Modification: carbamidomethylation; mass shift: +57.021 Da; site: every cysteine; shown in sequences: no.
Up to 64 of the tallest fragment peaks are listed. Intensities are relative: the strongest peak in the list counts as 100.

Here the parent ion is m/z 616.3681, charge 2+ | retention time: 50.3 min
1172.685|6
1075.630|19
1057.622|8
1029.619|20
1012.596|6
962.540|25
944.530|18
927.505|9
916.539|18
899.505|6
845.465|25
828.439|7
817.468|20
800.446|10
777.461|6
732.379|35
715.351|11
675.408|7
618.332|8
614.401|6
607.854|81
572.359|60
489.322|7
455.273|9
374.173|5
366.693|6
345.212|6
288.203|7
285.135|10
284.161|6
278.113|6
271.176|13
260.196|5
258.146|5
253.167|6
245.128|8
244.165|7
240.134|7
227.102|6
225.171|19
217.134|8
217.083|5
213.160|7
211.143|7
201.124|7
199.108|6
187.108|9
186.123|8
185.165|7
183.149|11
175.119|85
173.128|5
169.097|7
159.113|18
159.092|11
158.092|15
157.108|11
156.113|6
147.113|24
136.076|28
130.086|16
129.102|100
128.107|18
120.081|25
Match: RLGQYNIVIR, 0.99
Mods: none; Precursor error: +1.6 ppm; Matched intensity: 52%; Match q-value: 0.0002; Measured neutral mass: 1230.722 Da; Residues the ladder does not order: G3-Q4
Interpreted peaks:
mz,ion
136.076,imm(Y)
157.108,y(1)-18
158.092,y(1)-17
175.119,y(1)
185.165,int IV-28
213.160,int IV
253.167,b(2)-17
271.176,y(2)-17
278.113,int YN
288.203,y(2)
366.693,b(6)^2
455.273,b(4)
607.854,precursor-17^2
614.401,y(5)
618.332,b(5)
715.351,b(6)-17
732.379,b(6)
777.461,y(6)
817.468,a(7)
828.439,b(7)-17
845.465,b(7)
916.539,a(8)
927.505,b(8)-17
944.530,b(8)
962.540,y(8)
1029.619,a(9)
1057.622,b(9)
1075.630,y(9)

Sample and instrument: For digestion, trypsin was used. Recorded on Q Exactive.